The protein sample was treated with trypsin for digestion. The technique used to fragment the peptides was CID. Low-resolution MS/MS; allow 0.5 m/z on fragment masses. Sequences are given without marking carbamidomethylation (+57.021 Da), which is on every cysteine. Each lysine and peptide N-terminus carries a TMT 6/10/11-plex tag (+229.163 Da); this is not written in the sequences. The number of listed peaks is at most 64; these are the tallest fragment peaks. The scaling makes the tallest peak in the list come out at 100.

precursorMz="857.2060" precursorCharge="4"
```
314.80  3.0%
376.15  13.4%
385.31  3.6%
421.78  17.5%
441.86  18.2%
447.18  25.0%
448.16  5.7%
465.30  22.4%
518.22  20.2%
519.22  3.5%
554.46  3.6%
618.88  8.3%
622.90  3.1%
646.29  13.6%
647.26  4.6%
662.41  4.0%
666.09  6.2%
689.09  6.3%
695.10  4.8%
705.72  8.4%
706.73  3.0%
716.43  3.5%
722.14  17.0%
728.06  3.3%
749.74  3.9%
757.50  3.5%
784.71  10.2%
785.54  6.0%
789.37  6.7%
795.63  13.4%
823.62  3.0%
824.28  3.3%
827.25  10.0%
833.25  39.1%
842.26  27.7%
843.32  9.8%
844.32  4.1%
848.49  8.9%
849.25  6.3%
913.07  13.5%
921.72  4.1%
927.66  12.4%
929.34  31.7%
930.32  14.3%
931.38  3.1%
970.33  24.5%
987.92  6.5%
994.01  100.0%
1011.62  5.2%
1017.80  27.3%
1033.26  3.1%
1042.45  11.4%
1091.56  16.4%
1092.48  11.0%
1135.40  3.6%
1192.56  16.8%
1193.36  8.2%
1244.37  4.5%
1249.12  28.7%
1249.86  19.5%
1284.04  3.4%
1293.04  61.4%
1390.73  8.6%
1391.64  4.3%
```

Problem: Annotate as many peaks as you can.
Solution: 376.15 y1+, 385.31 b5++, 421.78 y6++, 441.86 b6++, 447.18 y2+, 448.16 y2+ 13C, 465.30 y7++, 518.22 y3+, 519.22 y3+ 13C, 618.88 b9++, 622.90 y10++, 646.29 y4+, 647.26 y4+ 13C, 662.41 b10++, 705.72 b11++, 784.71 b13++, 842.26 y6+, 843.32 y6+ 13C, 913.07 b15++, 929.34 y16++ or y7+, 970.33 b16++, 1042.45 y8+ or b18++, 1091.56 b19++, 1192.56 b21++, 1249.12 b22++, 1293.04 b23++, 1390.73 b25++

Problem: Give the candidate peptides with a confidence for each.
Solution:
#1 ARPSQLPEQSSSAQQNGSVSDISPVQAAK (0.99)

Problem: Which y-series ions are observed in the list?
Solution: y1, y2, y3, y4, y6, y7 and y10.

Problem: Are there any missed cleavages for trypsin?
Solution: No, none.